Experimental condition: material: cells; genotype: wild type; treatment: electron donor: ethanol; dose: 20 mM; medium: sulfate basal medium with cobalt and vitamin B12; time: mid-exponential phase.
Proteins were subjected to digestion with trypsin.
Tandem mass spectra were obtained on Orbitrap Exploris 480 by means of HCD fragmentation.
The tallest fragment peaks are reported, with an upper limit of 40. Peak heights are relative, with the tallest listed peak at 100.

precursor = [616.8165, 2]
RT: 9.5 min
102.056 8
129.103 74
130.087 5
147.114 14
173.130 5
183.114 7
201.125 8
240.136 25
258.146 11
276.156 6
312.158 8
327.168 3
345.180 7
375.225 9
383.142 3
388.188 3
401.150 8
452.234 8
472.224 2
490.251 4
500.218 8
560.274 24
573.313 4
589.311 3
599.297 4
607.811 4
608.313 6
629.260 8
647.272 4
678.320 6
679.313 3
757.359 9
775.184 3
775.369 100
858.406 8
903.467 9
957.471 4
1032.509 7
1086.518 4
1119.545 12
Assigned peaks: imm(E) = 102.06, y1-H2O = 129.10, y1-NH3 = 130.09, y1 = 147.11, a2 = 173.13, b2-H2O = 183.11, b2 = 201.13, y2-H2O = 258.15, y2 = 276.16, b3-H2O = 312.16, int(SEK-H2O) = 327.17, int(SEK) = 345.18, y3 = 375.23, y7^2 = 388.19, int(PGMD) = 401.15, y8^2 = 452.23, y4 = 490.25, int(PGMDV) = 500.22, y10^2 = 560.27, p-H2O^2 = 607.81, p-H2O^2 iso1 = 608.31, int(PGMDVE) = 629.26, y6 = 678.32, y7-H2O = 757.36, y7 = 775.37, b8 = 858.41, y8 = 903.47, b9 = 957.47, y9 = 1032.51, b10 = 1086.52, y10 = 1119.55
Suggested sequence: ISEKPGMDVEK
Est. probability: 99%
Share of listed intensity explained: 89%
Backbone bonds with an ion: 9 of 10
Residues whose order the peaks leave open: G6-M7